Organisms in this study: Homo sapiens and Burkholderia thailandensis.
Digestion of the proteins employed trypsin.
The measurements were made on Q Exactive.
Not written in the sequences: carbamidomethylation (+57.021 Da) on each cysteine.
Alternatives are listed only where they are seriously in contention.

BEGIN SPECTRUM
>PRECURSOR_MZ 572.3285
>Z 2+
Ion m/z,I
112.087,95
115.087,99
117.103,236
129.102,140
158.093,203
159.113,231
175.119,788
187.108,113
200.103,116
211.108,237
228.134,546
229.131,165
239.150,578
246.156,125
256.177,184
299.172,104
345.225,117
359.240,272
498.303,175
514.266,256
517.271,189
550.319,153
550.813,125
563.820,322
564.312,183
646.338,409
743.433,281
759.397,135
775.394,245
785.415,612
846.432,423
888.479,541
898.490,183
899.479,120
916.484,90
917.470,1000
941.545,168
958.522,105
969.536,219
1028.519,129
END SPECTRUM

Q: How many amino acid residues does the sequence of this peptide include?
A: Residues: 10.

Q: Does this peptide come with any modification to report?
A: Modifications to report: none.

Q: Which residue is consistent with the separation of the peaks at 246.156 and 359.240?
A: Between the peaks lies a gap of 113.084, matching leucine or isoleucine (L/I), for which the residue mass is 113.084.

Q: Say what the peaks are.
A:
  175.12 y1
  246.16 y2
  359.24 y3
  775.39 y7
  888.48 y8
  256.18 b2
  498.30 b4
  785.42 b7
  969.54 b9
  158.09 y1-NH3
  229.13 y2-NH3
  239.15 b2-NH3
  941.55 a9
  563.82 p-NH3++
  112.09 immonium R-NH3

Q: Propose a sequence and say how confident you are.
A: VRLETGEIAR [0.99]